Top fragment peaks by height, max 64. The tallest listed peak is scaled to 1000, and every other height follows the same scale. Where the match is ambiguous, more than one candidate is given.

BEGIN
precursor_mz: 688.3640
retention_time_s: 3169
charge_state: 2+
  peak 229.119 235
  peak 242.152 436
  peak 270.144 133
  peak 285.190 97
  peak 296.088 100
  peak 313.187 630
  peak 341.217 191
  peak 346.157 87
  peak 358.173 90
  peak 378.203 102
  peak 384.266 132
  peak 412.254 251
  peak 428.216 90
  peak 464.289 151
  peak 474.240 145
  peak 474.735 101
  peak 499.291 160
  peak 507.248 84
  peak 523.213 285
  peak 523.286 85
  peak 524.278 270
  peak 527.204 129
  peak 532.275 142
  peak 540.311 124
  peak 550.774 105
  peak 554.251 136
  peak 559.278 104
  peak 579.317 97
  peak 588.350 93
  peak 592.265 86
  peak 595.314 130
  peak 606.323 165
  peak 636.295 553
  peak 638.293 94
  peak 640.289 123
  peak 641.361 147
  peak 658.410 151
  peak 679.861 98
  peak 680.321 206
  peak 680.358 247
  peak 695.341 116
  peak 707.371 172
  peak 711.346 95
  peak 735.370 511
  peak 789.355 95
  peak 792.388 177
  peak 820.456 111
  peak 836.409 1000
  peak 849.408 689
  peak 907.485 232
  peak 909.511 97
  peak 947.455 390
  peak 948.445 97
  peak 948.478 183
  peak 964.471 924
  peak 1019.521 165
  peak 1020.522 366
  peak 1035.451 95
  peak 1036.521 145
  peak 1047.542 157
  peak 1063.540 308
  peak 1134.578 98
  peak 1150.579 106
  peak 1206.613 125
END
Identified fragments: 523.21 y4, 636.30 y5 +I, 735.37 y6 +V, 836.41 y7 +T, 964.47 y8 +Q, 1063.54 y9 +V, 532.28 y9++, 1134.58 y10 +A, 242.15 b3 +AVA, 313.19 b4 +A, 412.25 b5 +V, 540.31 b6 +Q, 641.36 b7 +T, 346.16 y3-NH3, 947.46 y8-NH3, 559.28 y10-NH3++, 523.29 b6-NH3, 285.19 a4, 679.86 prec-NH3++, 341.22 int VAAV, 474.24 int TVIC(+57.02)
Proposed peptides:
#1 AVAAVQTVIC(+57.02)MGR | 0.99
Chemical formula: C57H102N18O17S2
Precursor mass error: +1.6 ppm
Intensity explained: 50%
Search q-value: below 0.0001
Neutral mass: 1374.713 Da
Stretches of unproven order: A1-A3, C10-R13

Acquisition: Species: Adineta vaga. Experimental condition: material: whole animal soluble protein extract. The peptides come from proteins digested with trypsin. The instrument in this experiment was timsTOF Pro.